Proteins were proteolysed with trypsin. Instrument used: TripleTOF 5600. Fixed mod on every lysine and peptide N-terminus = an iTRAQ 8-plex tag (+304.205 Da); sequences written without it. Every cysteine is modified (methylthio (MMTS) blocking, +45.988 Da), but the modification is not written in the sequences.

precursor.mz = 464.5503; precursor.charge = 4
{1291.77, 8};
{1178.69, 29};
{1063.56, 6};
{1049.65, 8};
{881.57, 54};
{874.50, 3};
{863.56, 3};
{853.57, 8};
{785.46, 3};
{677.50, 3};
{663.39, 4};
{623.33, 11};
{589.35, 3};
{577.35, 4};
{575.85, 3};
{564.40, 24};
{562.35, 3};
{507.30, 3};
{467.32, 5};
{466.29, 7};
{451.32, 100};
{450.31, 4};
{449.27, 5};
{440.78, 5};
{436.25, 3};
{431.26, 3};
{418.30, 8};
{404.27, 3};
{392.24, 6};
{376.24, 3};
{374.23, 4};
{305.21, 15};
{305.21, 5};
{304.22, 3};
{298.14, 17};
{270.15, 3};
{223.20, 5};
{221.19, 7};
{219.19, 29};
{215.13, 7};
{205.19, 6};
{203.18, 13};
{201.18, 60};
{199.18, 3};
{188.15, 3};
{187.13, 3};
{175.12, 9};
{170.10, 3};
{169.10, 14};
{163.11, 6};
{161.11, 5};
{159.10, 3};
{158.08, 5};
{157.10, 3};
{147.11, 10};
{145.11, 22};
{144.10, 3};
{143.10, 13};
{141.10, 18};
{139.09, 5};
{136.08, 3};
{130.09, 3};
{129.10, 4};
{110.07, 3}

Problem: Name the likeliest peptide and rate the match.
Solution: SGKPAELLK 99%

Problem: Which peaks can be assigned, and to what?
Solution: 451.32: y1 | 564.40: y2 | 677.50: y3 | 392.24: b1 | 449.27: b2 | 881.57: b3 | 1049.65: b5 | 1178.69: b6 | 1291.77: b7 | 431.26: b2-H2O | 863.56: b3-H2O | 853.57: a3 | 298.14: internal-PAE | 305.21: cleaved tag

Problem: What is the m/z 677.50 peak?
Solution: The peak at m/z 677.50 belongs to y3, i.e. the last 3 residues (LLK), charge 1+.